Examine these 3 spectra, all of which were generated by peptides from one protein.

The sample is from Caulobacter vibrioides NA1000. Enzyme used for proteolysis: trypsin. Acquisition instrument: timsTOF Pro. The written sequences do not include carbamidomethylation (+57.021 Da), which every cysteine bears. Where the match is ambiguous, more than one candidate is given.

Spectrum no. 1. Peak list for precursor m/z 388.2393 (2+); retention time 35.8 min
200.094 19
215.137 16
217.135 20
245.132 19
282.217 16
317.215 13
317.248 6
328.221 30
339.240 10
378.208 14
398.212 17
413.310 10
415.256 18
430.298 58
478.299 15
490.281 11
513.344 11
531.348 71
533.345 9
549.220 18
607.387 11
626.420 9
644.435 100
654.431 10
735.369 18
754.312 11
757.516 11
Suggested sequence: MLTLLGK
Reliability: high, 99%
Matched peaks: {"y3 +LGK": 317.215, "y4 +L": 430.298, "y5 +T": 531.348, "y6 +L": 644.435, "b2 +ML": 245.132, "y5-H2O": 513.344, "y6-H2O": 626.420, "a2": 217.135, "internal LT": 215.137, "internal LTL": 328.221}

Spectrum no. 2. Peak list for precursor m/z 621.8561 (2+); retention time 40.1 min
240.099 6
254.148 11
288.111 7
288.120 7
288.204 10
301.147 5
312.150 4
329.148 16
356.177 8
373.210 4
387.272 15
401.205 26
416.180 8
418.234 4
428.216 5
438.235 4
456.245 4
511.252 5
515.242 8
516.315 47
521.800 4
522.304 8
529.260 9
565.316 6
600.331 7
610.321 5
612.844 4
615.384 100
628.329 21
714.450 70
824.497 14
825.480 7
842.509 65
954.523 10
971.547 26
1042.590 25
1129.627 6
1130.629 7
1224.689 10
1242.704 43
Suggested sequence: LSAEQVVEVLR
Reliability: high, 99%
Matched peaks: {"y2 +LR": 288.204, "y3 +V": 387.272, "y4 +E": 516.315, "y5 +V": 615.384, "y6 +V": 714.450, "y7 +Q": 842.509, "y8 +E": 971.547, "y9 +A": 1042.590, "y9 2+": 521.800, "y10 +S": 1129.627, "y10 2+": 565.316, "b4": 401.205, "b5 +Q": 529.260, "b6 +V": 628.329, "y7-H2O": 824.497, "y7-NH3": 825.480, "y8-NH3": 954.523, "b3-H2O": 254.148, "b5-H2O": 511.252, "b6-H2O": 610.321, "a4": 373.210, "precursor-H2O 2+": 612.844, "precursor": 1242.704, "internal SAE": 288.120, "internal AEQ": 329.148, "internal SAEQ": 416.180, "internal AEQV": 428.216, "internal EQVV": 456.245, "y10 iso1": 1130.629}

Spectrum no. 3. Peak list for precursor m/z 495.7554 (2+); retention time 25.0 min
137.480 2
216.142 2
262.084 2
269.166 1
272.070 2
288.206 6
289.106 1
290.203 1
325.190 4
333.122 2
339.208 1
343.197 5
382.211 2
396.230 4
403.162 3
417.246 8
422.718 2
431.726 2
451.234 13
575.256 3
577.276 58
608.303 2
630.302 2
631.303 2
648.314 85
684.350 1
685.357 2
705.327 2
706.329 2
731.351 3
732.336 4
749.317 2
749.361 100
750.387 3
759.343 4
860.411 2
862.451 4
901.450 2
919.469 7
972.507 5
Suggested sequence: AGLTACELR
Reliability: high, 99%
Matched peaks: {"y2 +LR": 288.206, "y3 +E": 417.246, "y4 +C": 577.276, "y5 +A": 648.314, "y6 +T": 749.361, "y7 +L": 862.451, "y7 2+": 431.726, "y8 +G": 919.469, "b4": 343.197, "y5-H2O": 630.302, "y6-H2O": 731.351, "y6-NH3": 732.336, "y7-H2O 2+": 422.718, "y8-H2O": 901.450, "y8-H2O 2+": 451.234, "b4-H2O": 325.190, "internal TAC": 333.122, "internal CEL": 403.162}

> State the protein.
ArsR family/SAM-dependent transcriptional regulator (CCNA_02225, A0A0H3C9V6).

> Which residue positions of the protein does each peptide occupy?
LSAEQVVEVLR (3-13), MLTLLGK (166-172), AGLTACELR (197-205).

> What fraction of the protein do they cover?
Coverage by residue: 27 of 325 (8%).